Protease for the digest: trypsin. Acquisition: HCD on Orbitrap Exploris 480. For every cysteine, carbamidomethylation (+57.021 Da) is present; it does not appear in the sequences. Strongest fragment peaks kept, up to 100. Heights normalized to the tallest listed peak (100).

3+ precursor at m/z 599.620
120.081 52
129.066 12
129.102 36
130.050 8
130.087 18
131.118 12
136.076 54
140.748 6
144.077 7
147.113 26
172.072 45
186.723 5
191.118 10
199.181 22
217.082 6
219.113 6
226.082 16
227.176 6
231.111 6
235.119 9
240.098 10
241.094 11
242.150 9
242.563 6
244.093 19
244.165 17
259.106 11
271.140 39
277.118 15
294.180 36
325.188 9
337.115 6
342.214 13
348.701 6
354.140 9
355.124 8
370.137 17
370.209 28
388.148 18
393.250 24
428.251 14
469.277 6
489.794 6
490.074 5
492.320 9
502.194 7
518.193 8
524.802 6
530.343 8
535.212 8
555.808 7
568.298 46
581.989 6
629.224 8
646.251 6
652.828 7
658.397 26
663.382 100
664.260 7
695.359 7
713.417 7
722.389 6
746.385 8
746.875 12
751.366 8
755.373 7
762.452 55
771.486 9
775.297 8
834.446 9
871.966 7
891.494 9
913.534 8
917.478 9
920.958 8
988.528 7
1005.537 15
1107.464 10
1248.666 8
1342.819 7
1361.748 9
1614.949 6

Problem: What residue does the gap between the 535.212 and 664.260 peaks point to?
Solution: The gap is 129.048, which matches glutamate (E), residue mass 129.043.

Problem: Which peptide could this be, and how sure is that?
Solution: NGSEFEQNEVGNVVFK
Posterior probability: 0.99

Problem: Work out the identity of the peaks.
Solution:
- 120.081: imm. F
- 129.102: y1-18
- 130.087: y1-17
- 144.077: a2
- 147.113: y1
- 172.072: b2
- 217.082: internal SE
- 226.082: internal NE-18
- 231.111: a3
- 241.094: b3-18
- 244.093: internal NE
- 259.106: b3
- 271.140: internal VGN
- 277.118: internal EF
- 294.180: y2
- 370.137: b4-18
- 370.209: internal VGNV
- 388.148: b4
- 393.250: y3
- 492.320: y4
- 518.193: b5-17
- 535.212: b5
- 646.251: b6-18
- 663.382: y6
- 664.260: b6
- 762.452: y7
- 775.297: b7-17
- 891.494: y8
- 1005.537: y9